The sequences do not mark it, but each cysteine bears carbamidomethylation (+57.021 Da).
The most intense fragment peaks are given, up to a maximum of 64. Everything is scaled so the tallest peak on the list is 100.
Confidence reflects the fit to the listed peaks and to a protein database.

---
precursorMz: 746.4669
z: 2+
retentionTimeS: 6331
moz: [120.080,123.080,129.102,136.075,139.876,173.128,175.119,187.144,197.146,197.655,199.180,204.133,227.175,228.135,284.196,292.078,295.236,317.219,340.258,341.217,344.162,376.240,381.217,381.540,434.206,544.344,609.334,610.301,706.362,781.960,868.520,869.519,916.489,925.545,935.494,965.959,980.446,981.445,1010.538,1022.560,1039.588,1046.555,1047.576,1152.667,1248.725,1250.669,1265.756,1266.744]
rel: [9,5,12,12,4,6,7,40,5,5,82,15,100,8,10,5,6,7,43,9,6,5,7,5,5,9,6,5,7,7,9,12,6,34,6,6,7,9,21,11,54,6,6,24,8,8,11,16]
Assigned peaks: 204.133 -> y_2, 317.219 -> y_3, 544.344 -> y_5, 868.520 -> y_8, 925.545 -> y_9, 1039.588 -> y_10, 1152.667 -> y_11, 1265.756 -> y_12, 227.175 -> b_2, 340.258 -> b_3, 129.102 -> y_1-H2O, 1022.560 -> y_10-NH3, 1248.725 -> y_12-NH3, 199.180 -> a_2, 228.135 -> internal-IN, 284.196 -> internal-LLG, 341.217 -> internal-IIN
Call: LIIINGPNLNLLGK
Confidence: near certain
Molecular formula: C69H122N18O18 | Monoisotopic mass: 1490.9184 Da | Error: +0.5 ppm | Neutral mass: 1490.919 Da

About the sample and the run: Conditions of this sample: organism: bacterioplankton community (unclassified bacteria); material: seawater, 0.2-3 µm filter fraction (free-living bacteria); setting: coastal North Sea, 1 m depth, spring phytoplankton bloom; time: sampling day 7; time of day: 9 pm (late); fraction: gel slice 19. Peptides were produced with trypsin as the protease. The instrument in this experiment was Q Exactive; ions were fragmented by HCD.